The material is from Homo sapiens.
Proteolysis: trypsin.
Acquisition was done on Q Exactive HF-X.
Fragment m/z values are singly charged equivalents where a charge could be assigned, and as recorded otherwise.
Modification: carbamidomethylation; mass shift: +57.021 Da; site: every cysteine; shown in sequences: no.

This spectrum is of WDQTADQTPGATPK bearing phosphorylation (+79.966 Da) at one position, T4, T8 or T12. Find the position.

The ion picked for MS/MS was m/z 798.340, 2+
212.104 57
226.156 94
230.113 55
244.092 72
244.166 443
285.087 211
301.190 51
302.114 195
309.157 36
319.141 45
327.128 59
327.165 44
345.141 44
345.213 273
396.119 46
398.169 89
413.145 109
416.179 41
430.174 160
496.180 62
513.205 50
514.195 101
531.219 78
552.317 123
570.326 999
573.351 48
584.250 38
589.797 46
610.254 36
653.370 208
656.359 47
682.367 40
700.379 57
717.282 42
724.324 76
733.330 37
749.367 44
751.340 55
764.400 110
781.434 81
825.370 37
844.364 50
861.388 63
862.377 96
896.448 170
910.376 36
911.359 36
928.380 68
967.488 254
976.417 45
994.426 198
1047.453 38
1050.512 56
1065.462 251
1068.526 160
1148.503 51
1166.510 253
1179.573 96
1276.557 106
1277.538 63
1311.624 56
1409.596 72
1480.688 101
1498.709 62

What is seen for b4 at 531.219, y9 at 994.426 and y10 at 1065.462 fits T8 and does not fit T4. y3 at 345.213 and y6 at 570.326 will fit T8 but will not fit T12. The peptide is WDQTADQT[Phospho]PGATPK, with the modification on T8.

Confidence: 0.99
Ions assigned:
QT-H2O internal	212.104
y2-H2O	226.156
QT internal	230.113
DQ internal	244.092
y2	244.166
b2	302.114
DQT-H2O internal	327.128
PGAT internal	327.165
DQT internal	345.141
y3	345.213
b3-NH3	413.145
DQTA internal	416.179
b3	430.174
b4-H2O	513.205
b4-NH3	514.195
b4	531.219
y6-H2O	552.317
y6	570.326
b5-H2O	584.250
b6	717.282
y7-H2O	733.330
y7	751.340
y8-H2O	861.388
y8-NH3	862.377
y9-H3PO4	896.448
b8-H3PO4	928.380
y10-H3PO4	967.488
y9-H2O	976.417
y9	994.426
y10-H2O	1047.453
y10	1065.462
y11-H3PO4	1068.526
y11-H2O	1148.503
y11	1166.510
y12-H2O	1276.557
y12-NH3	1277.538
y13-H3PO4	1311.624
y13	1409.596